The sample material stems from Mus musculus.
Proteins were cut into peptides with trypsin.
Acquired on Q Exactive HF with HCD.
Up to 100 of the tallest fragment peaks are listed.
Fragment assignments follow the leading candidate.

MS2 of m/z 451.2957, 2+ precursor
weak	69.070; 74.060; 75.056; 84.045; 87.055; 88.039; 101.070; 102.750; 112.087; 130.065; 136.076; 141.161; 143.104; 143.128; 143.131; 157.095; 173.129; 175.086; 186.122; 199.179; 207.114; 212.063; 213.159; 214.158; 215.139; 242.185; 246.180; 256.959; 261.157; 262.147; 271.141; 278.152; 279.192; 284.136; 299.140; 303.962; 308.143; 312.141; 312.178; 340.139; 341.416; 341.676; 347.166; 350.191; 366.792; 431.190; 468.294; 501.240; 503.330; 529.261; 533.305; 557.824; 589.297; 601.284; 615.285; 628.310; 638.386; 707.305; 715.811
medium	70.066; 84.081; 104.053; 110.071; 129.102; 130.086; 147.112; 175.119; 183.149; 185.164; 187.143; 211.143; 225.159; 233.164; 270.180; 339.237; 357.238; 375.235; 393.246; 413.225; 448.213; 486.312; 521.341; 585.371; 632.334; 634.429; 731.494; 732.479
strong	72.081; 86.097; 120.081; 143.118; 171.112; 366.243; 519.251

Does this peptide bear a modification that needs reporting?
No, none to report.

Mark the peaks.
147.112 y1
246.180 y2
393.246 y3
521.341 y4
634.429 y5
366.243 y6 2+
171.112 b2
129.102 y1-H2O
130.086 y1-NH3
375.235 y3-H2O
503.330 y4-H2O
143.118 a2
183.149 int(PL-CO)
211.143 int(PL)
242.185 int(LK)
339.237 int(PLK)
585.371 int(PLKFV)
70.066 imm. P
72.081 imm. V
84.081 imm. K-NH3
86.097 imm. L/I
120.081 imm. F

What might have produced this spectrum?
{"AVPLKFVK": "99%"}

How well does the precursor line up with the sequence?
-3.1 ppm, based on a calculated m/z of 451.2971.

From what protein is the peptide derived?
Titin (Ttn, A2ASS6), residues 12901 to 12908.